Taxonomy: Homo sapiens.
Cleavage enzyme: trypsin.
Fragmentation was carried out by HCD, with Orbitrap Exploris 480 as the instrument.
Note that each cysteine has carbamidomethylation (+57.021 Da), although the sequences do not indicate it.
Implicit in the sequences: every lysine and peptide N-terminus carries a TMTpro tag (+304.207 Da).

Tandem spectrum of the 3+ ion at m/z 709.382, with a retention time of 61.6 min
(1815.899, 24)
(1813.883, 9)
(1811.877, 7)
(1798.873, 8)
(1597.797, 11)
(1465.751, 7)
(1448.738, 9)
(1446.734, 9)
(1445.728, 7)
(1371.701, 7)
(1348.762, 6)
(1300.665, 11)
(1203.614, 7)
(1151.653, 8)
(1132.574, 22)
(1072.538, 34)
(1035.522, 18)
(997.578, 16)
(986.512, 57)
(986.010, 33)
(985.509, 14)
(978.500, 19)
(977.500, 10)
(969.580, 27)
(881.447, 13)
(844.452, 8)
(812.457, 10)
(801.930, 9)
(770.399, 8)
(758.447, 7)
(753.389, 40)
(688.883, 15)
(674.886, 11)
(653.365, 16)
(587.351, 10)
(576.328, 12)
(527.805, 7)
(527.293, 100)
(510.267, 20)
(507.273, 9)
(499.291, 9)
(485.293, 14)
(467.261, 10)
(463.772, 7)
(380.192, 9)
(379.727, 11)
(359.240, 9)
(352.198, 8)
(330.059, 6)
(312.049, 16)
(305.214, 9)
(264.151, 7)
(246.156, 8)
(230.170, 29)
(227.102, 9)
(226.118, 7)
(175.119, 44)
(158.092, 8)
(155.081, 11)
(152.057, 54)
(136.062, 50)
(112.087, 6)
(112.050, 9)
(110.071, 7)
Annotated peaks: 112.087 [imm R-NH3], 158.092 [y1-NH3+], 175.119 [y1+], 246.156 [y2+], 305.214 [whole tag], 359.240 [y3+], 507.273 [b2+], 527.805 [b4++], 587.351 [y5+], 770.399 [b9++], 801.930 [y12-NH3++], 844.452 [y7+], 1072.538 [y10+]
Sequences that fit:
1. SN(deam)KDGGNQEVEIAR [0.90]
Theoretical neutral mass: 2125.1261 Da
Intensity explained: 16%
Bonds covered: 7 of 13
Protein: cAMP-dependent protein kinase type II-alpha regulatory subunit (PRKAR2A, P13861)
Location: 316-329
Species: Homo sapiens